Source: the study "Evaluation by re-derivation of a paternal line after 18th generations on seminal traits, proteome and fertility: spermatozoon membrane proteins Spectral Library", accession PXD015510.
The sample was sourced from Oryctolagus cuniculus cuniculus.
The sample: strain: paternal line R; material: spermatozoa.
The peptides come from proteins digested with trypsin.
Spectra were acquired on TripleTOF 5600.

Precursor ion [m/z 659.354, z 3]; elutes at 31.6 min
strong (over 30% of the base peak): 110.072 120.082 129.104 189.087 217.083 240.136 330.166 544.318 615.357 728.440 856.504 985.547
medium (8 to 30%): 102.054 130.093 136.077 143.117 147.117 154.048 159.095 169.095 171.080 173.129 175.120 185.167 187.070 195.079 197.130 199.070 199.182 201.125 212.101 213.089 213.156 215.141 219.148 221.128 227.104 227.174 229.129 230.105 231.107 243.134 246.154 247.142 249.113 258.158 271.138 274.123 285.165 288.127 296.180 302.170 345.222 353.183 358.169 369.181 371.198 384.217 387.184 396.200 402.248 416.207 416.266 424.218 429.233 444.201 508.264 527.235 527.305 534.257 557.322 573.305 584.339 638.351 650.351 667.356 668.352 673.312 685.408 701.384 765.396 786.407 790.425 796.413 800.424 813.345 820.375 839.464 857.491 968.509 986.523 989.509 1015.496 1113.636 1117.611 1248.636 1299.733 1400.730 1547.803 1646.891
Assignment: SEIVFTGEKEQLAQAVAR
Estimated confidence: firm
Calculated mass: 1975.0375 Da
Explained intensity: 48%
Bond coverage: 15 of 17
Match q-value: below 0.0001
Observed mass: 1975.040 Da
Order taken from the database: S1-E2, G7-E8
Assignments:
217.083 → b(2)
985.547 → y(9)
856.504 → y(8)
615.357 → y(6)
728.440 → y(7)
330.166 → b(3)
189.087 → a(2)
120.082 → immonium F
544.318 → y(5)
1113.636 → y(10)
175.120 → y(1)
416.266 → y(4)
1547.803 → y(14)
839.464 → y(8)-NH3
246.154 → y(2)
271.138 → AQA internal
102.054 → immonium E
557.322 → y(10)²⁺
229.129 → y(2)-NH3
650.351 → y(12)²⁺
247.142 → VF internal
345.222 → y(3)
302.170 → a(3)
219.148 → VF-CO internal
968.509 → y(9)-NH3
243.134 → EI internal
429.233 → b(4)
387.184 → EKE internal
765.396 → y(14)-H2O²⁺
1646.891 → y(15)
187.070 → GE internal
1400.730 → y(13)
199.070 → b(2)-H2O